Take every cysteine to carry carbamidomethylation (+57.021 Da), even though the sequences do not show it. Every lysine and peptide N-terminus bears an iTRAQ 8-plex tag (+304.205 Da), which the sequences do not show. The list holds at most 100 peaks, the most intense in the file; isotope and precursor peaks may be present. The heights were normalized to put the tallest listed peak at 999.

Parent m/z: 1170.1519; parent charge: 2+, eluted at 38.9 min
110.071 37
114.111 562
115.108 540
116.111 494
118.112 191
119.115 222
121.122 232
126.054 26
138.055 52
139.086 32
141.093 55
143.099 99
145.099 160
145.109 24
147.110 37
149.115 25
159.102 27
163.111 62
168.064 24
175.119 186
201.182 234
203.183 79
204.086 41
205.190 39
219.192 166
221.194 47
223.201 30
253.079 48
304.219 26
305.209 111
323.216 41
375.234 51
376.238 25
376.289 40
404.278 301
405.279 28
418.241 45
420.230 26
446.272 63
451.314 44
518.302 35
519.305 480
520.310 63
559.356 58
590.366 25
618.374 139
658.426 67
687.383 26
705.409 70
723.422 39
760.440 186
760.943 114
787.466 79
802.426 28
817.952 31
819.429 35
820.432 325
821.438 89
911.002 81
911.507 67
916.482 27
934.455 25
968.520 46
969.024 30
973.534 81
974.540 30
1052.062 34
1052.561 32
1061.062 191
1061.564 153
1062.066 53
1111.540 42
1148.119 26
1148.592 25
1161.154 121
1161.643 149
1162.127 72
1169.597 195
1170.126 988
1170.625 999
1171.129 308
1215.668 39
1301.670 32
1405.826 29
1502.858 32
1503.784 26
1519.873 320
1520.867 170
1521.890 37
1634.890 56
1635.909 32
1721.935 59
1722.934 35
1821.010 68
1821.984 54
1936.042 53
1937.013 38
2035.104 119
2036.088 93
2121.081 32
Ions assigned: 114.11 reporter, 115.11 reporter, 116.11 reporter, 118.11 reporter, 119.12 reporter, 121.12 reporter, 175.12 y_1, 375.23 y_3, 376.24 y_3 13C, 376.29 a_1, 404.28 b_1, 405.28 b_1 13C, 446.27 y_4, 519.31 b_2, 520.31 b_2 13C, 559.36 y_5, 618.37 b_3, 658.43 y_6, 705.41 b_4, 760.44 y_11²⁺, 760.94 y_11²⁺ 13C, 787.47 y_7, 802.43 b_5-H2O, 817.95 y_12²⁺, 820.43 b_5, 821.44 b_5 13C, 911.00 y_14²⁺, 911.51 y_14²⁺ 13C, 968.52 y_15²⁺, 969.02 y_15²⁺ 13C, 973.53 y_9, 974.54 y_9 13C, 1161.15 p-H2O²⁺, 1405.83 y_10, 1502.86 y_11-NH3, 1519.87 y_11, 1520.87 y_11 13C, 1634.89 y_12, 1721.94 y_13, 1722.93 y_13 13C, 1821.01 y_14, 1936.04 y_15
Best match: VDVSN(deam)NKGEEVLATVR
Posterior probability: 99%
Alternatives: none
Mods: deamidation on N5 | Elemental formula: C86[13C]14H171N27[15N]2O34 | Mass error: -2.6 ppm | Matched intensity: 51% | Precursor neutral mass: 2338.289 Da | Residues the ladder does not order: G8-E9, T14-V15

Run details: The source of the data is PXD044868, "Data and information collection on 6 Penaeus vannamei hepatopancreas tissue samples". Sample species: Penaeus vannamei. The sample: material: hepatopancreas; treatment: white spot syndrome virus infection; time: 12 h post infection. The enzyme used for digestion was trypsin. Instrument | Q Exactive HF.